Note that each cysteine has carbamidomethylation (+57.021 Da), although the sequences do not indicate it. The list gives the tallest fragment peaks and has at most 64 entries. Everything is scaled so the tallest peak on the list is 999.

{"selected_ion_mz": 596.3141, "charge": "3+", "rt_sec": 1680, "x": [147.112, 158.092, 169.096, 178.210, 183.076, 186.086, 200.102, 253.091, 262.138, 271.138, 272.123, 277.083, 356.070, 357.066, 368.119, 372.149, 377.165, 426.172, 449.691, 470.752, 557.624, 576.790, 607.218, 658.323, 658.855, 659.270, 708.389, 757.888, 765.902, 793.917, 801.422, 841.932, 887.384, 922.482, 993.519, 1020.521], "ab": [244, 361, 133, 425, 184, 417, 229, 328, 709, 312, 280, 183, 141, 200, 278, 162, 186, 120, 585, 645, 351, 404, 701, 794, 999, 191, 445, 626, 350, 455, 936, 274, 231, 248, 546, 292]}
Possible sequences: {"NAADVPAKFKSEPWAR": 0.90}
Theoretical neutral mass: 1785.9162 Da
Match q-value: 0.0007
Taxon: Mycolicibacterium smegmatis
Precursor neutral mass: 1785.920 Da
Residues whose order the peaks leave open: N1-A2, P6-K8, F9-S11, E12-R16
Assigned peaks: {"658.855": "y11(2+)", "801.422": "y14(2+)", "658.323": "y5", "708.389": "y12(2+)", "186.086": "b2", "158.092": "a2", "765.902": "y13(2+)", "1020.521": "y8", "372.149": "b4"}

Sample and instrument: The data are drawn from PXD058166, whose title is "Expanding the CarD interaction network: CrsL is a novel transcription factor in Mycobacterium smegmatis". The origin of the sample is Mycolicibacterium smegmatis. Sample conditions: material: cells; genotype: CarD-FLAG; treatment: anhydrotetracycline induction; dose: 1 ng/mL anhydrotetracycline; time: exponential phase (6 h); medium: Middlebrook 7H9 with 0.2% glycerol and 0.05% Tween 80; extract: anti-FLAG immunoprecipitation eluate. The digesting enzyme was trypsin. Mass spectrometer Orbitrap Fusion Lumos, fragmentation HCD.